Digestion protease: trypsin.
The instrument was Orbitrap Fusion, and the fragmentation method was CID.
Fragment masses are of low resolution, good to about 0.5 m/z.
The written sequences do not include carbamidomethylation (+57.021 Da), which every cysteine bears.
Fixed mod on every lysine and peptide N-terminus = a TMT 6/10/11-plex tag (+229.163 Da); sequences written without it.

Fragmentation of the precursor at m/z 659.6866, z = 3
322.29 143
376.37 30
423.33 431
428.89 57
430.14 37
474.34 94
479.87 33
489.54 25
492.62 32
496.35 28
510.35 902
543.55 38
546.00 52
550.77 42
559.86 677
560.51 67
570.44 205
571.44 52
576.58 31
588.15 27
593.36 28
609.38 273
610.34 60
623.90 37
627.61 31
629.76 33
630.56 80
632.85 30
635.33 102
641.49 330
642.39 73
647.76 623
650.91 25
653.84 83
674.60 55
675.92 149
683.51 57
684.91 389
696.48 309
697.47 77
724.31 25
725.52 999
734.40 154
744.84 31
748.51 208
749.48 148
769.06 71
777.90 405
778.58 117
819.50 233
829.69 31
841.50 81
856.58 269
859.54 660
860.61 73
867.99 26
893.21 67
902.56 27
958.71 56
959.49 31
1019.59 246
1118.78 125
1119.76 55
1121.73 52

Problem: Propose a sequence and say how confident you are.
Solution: ISLSPEYVYSVSTFR (0.99)

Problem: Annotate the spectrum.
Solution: 322.29 y2, 423.33 y3, 510.35 y4, 609.38 y5, 696.48 y6, 859.54 y7, 958.71 y8, 479.87 y8++, 1121.73 y9, 674.60 y11++, 543.55 b3, 630.56 b4, 856.58 b6, 1019.59 b7, 1118.78 b8, 559.86 b8++, 641.49 b9++, 684.91 b10++, 734.40 b11++, 777.90 b12++, 841.50 y7-H2O, 675.92 b10-H2O++, 725.52 b11-H2O++, 819.50 b13-H2O++, 653.84 precursor-H2O+++, 610.34 y5 13C, 697.47 y6 13C, 860.61 y7 13C, 1119.76 b8 13C

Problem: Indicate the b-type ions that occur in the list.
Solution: b3, b4, b6, b7, b8, b9, b10, b11 and b12.

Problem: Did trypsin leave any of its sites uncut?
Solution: No site was missed.

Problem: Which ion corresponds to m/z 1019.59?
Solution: That peak, m/z 1019.59, is b7: the first 7 residues (ISLSPEY), charge 1+.